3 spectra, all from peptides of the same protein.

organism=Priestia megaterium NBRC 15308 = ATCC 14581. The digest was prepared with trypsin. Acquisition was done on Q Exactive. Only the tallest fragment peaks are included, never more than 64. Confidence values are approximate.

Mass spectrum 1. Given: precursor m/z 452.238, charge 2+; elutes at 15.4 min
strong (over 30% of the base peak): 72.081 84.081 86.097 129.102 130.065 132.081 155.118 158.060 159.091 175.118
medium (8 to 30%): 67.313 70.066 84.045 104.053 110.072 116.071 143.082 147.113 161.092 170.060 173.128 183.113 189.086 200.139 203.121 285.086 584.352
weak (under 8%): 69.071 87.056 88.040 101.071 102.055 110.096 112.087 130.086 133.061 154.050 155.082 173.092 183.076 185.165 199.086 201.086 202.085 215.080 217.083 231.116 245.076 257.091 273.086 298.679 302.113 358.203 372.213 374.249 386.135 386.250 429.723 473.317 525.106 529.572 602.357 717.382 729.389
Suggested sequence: WDEVAKR
Est. probability: 98%
Identified fragments:
  175.12 y1
  374.25 y3
  473.32 y4
  602.36 y5
  717.38 y6
  302.11 b2
  584.35 y5-H2O
  72.08 V immonium
  84.05 E-H2O immonium
  84.08 K-NH3 immonium
  88.04 D immonium
  102.06 E immonium
  112.09 R-NH3 immonium
  159.09 W immonium

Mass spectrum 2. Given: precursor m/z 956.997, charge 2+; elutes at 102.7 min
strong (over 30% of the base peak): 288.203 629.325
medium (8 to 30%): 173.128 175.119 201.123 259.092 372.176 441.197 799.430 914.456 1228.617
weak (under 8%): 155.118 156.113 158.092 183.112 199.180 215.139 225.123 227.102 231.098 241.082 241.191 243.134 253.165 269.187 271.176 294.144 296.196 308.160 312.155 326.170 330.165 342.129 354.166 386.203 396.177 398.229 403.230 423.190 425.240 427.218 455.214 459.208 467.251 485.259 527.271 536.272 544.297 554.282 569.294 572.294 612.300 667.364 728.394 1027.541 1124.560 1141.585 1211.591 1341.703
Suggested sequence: SIEELISNLDAVPEDIR
Est. probability: 99%
Identified fragments:
  175.12 y1
  288.20 y2
  403.23 y3
  629.33 y5
  728.39 y6
  799.43 y7
  914.46 y8
  1027.54 y9
  1141.59 y10
  1228.62 y11
  1341.70 y12
  201.12 b2
  330.17 b3
  459.21 b4
  572.29 b5
  158.09 y1-NH3
  271.18 y2-NH3
  386.20 y3-NH3
  612.30 y5-NH3
  1124.56 y10-NH3
  1211.59 y11-NH3
  183.11 b2-H2O
  312.16 b3-H2O
  441.20 b4-H2O
  554.28 b5-H2O
  667.36 b6-H2O
  173.13 a2
  544.30 a5
  215.14 int IE-CO
  225.12 int IE-H2O
  227.10 int PE
  231.10 int EE-CO
  241.08 int EE-H2O
  243.13 int IE
  259.09 int EE
  308.16 int VPE-H2O
  326.17 int VPE
  342.13 int PED
  354.17 int IEE-H2O
  372.18 int IEE
  455.21 int PEDI
  485.26 int IEEL

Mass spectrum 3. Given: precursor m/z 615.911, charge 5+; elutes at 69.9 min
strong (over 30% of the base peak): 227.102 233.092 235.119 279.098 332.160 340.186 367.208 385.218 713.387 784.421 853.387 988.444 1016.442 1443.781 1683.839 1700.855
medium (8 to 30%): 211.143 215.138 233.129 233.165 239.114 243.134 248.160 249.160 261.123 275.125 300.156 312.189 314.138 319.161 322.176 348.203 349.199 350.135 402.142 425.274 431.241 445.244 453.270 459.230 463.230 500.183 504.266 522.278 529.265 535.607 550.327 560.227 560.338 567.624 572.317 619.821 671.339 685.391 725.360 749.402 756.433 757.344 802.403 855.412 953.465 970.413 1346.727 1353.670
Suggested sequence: LPELPYAYDALEPHIDKETMNIHHTK
Est. probability: 99%
Identified fragments:
  248.16 y2
  385.22 y3
  522.28 y4
  749.40 y6
  619.82 y10^2
  1353.67 y11
  802.40 y13^2
  1700.86 y14
  567.62 y14^3
  211.14 b2
  340.19 b3
  453.27 b4
  550.33 b5
  713.39 b6
  784.42 b7
  367.21 y3-H2O
  504.27 y4-H2O
  725.36 y12-NH3^2
  1683.84 y14-NH3
  322.18 b3-H2O
  312.19 a3
  425.27 a4
  685.39 a6
  756.43 a7
  300.16 int DAL
  332.16 int PYA
  348.20 int PHI
  350.14 int AYD
  445.24 int LPYA
  463.23 int PHID
  671.34 int PELPYA
Likely also present: AREYFEGYPPSSPSFALLKDGK (4+, m/z 615.56): y3 319.16, y5 560.34, b7 853.39, b8 1016.44, y13 1346.73, y14 1443.78

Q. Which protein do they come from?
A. Superoxide dismutase (sodA, A0A0B6ALC7).

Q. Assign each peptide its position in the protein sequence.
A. LPELPYAYDALEPHIDKETMNIHHTK (5-30), SIEELISNLDAVPEDIR (53-69), WDEVAKR (191-197).

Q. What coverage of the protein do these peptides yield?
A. The sequence coverage is 50 of 202 residues, equal to 25%.